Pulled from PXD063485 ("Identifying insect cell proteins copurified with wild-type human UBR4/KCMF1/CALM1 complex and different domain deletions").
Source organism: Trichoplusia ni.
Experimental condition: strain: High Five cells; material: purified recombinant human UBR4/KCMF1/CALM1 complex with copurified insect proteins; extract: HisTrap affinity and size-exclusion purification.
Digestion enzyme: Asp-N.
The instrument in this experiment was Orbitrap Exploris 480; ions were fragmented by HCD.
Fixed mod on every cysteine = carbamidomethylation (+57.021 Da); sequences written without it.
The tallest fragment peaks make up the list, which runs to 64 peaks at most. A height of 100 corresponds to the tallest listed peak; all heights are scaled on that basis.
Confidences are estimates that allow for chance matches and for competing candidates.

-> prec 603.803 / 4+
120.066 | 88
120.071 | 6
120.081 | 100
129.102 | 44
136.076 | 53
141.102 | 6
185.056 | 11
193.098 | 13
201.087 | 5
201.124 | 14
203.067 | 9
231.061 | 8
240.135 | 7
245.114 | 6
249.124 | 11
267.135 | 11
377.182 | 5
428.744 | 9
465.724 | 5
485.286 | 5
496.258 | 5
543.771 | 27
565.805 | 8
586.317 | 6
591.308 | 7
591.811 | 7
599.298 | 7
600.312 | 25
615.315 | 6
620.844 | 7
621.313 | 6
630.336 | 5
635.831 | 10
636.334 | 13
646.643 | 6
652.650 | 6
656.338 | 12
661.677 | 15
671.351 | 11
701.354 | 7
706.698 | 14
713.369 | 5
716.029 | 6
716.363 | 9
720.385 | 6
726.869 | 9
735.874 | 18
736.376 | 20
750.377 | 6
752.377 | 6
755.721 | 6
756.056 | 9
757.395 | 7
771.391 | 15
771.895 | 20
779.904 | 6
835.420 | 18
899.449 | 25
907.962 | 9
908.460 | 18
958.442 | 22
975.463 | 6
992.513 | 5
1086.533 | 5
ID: DDYALRSHKLAAEAQQKGYFT
P(correct): 0.99
PTMs: none; Calculated monoisotopic mass: 2411.1870 Da; Explained intensity: 66%; Precursor neutral mass: 2411.183 Da; Order not shown by the fragments: Y3-H8, K17-G18
Fragment assignments: 120.066 -> y1+ | 267.135 -> y2+ | 615.315 -> y5+ | 231.061 -> b2+ | 958.442 -> b8+ | 1086.533 -> b9+ | 543.771 -> b9++ | 600.312 -> b10++ | 635.831 -> b11++ | 671.351 -> b12++ | 735.874 -> b13++ | 771.391 -> b14++ | 835.420 -> b15++ | 899.449 -> b16++ | 661.677 -> b18+++ | 716.029 -> b19+++ | 249.124 -> y2-H2O+ | 591.308 -> b10-H2O++ | 726.869 -> b13-H2O++ | 203.067 -> a2+ | 599.298 -> precursor-H2O++++ | 201.087 -> internal AE | 496.258 -> internal KGYF | 120.081 -> F immonium | 136.076 -> Y immonium | 591.811 -> b10-H2O++ M+1 | 636.334 -> b11++ M+1 | 716.363 -> b19+++ M+1 | 736.376 -> b13++ M+1 | 771.895 -> b14++ M+1